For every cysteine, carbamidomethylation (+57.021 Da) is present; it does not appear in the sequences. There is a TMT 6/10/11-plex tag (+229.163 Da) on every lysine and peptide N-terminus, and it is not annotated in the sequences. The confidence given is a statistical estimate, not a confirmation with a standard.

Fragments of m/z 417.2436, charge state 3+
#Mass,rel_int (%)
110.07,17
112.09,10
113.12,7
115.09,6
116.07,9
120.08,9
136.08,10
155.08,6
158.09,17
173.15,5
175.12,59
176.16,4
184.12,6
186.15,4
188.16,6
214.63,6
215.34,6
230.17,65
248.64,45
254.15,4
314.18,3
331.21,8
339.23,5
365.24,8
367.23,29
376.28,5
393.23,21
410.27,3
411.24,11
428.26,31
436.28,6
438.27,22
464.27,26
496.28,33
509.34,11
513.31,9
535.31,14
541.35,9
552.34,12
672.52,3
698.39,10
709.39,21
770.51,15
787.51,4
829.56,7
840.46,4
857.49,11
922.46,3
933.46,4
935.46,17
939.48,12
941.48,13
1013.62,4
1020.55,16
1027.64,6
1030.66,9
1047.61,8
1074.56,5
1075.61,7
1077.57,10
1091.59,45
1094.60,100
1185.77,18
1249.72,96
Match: HAVGDIPGVR
Estimated confidence: 98%
Also possible: nothing close
Modified residues: only the fixed ones
Elemental formula: C52[13C]4H93N16[15N]O15
Calculated monoisotopic mass: 1248.7142 Da
Matched intensity: 33%
Protein match: Small ribosomal subunit protein uS12 (RPS23, P62266)
Organism: Homo sapiens
Termini: one end was not made by the enzyme
Order taken from the database: V3-D5, G8-V9
Fragment annotation: 175.12 -> y1, 331.21 -> y3, 428.26 -> y4, 214.63 -> y4++, 541.35 -> y5, 367.23 -> b1, 184.12 -> b1++, 438.27 -> b2, 709.39 -> b5, 1075.61 -> b9, 158.09 -> y1-NH3, 314.18 -> y3-NH3, 339.23 -> a1, 410.27 -> a2, 509.34 -> a3, 254.15 -> PGV internal, 110.07 -> imm(H), 112.09 -> imm(R-NH3), 230.17 -> cleaved tag

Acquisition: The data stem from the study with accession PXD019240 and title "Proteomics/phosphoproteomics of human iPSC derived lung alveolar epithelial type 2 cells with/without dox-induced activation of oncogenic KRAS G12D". The sample material stems from Homo sapiens. Experimental condition: strain: iPSC line with NKX2-1 GFP and SFTPC tdTomato reporters; material: iPSC-derived alveolar epithelial type 2 cells; genotype: doxycycline-inducible KRAS G12D in AAVS1; extract: whole proteome; tmt mix: doxycycline vs vehicle. The proteins were cleaved with trypsin. Instrument: Q Exactive HF-X. Peaks come from MaxQuant's processed lists, in which most multiply charged fragments are given as 1+.